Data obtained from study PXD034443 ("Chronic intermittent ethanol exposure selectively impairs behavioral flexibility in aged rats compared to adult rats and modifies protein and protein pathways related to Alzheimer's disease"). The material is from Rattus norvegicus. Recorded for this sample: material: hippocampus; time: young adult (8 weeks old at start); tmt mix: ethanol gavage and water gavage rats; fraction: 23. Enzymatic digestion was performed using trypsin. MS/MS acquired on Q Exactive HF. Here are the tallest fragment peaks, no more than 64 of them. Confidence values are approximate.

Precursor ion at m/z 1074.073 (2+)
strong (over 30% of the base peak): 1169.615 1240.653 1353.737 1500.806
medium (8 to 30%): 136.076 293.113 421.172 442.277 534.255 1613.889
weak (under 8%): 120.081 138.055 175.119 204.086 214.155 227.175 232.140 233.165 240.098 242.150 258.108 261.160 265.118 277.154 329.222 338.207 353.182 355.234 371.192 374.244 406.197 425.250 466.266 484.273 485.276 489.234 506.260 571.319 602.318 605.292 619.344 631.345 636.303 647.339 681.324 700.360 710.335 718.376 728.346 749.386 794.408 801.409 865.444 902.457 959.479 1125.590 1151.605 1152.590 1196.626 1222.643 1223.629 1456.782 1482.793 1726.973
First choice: YEQLLFLAPLGTTEEPLGR - 0.99
Mods: none
Chemical formula: C99H155N23O30
Intensity explained: 89%
Backbone bonds with an ion: 15 of 18
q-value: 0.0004
Protein match: Arf-GAP with GTPase, ANK repeat and PH domain-containing protein 2 (Agap2, Q8CGU4)
Neutral mass: 2146.131 Da
Fragment ions:
  175.119 y1
  232.140 y2
  442.277 y4
  571.319 y5
  700.360 y6
  801.409 y7
  902.457 y8
  959.479 y9
  1169.615 y11
  1240.653 y12
  1353.737 y13
  1500.806 y14
  1613.889 y15
  1726.973 y16
  293.113 b2
  421.172 b3
  534.255 b4
  647.339 b5
  794.408 b6
  425.250 y4-NH3
  1151.605 y11-H2O
  1152.590 y11-NH3
  1222.643 y12-H2O
  1223.629 y12-NH3
  1482.793 y14-H2O
  265.118 a2
  506.260 a4
  619.344 a5
  214.155 int. QL-CO
  227.175 int. LL
  233.165 int. LF-CO
  240.098 int. EQ-H2O
  242.150 int. QL
  258.108 int. EQ
  261.160 int. LF
  353.182 int. EQL-H2O
  355.234 int. QLL
  371.192 int. EQL
  374.244 int. LLF
  484.273 int. EQLL
  120.081 immonium F
  136.076 immonium Y